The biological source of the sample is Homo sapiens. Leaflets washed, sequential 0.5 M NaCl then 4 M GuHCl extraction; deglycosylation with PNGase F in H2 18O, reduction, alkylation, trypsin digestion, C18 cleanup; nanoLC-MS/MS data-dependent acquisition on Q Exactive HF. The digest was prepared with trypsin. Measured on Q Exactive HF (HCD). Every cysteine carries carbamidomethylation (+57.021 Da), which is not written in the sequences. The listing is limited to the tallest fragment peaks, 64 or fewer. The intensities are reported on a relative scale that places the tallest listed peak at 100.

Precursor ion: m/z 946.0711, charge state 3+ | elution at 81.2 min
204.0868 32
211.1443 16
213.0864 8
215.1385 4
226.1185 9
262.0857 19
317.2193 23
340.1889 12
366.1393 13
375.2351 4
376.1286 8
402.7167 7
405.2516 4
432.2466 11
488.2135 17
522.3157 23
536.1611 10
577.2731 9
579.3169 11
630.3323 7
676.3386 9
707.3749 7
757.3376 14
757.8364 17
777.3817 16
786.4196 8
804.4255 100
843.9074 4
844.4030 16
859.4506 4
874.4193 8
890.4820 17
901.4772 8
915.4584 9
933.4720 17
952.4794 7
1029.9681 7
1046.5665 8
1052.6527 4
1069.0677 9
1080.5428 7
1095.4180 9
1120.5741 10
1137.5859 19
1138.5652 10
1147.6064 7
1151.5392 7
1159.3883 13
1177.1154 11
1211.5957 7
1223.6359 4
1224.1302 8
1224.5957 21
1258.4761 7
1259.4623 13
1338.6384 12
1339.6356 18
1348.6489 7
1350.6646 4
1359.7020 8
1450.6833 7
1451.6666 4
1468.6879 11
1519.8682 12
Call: NM[Oxidation]NCIEMGGNPLENSGFEPGAFDGLK, carrying a sodium ion in place of a proton (+21.982 Da) at an undetermined site
Assignment confidence: probable, 90%
Protein match: Biglycan (BGN, P21810); Position in protein: 184-209; Species: Homo sapiens
Peaks accounted for: int(PGA) at 226.1185, b2 at 262.0857, y3 at 317.2193, b3 at 376.1286, y8++ at 402.7167, y4 at 432.2466, int(PGAFD) at 488.2135, b4 at 536.1611, y5 at 579.3169, y7 at 707.3749, y8-H2O at 786.4196, y8 at 804.4255, y9-H2O at 915.4584, y9 at 933.4720, y20++ at 1029.9681, y10 at 1080.5428, y12 at 1224.5957, y13 at 1338.6384, y13 M+1 at 1339.6356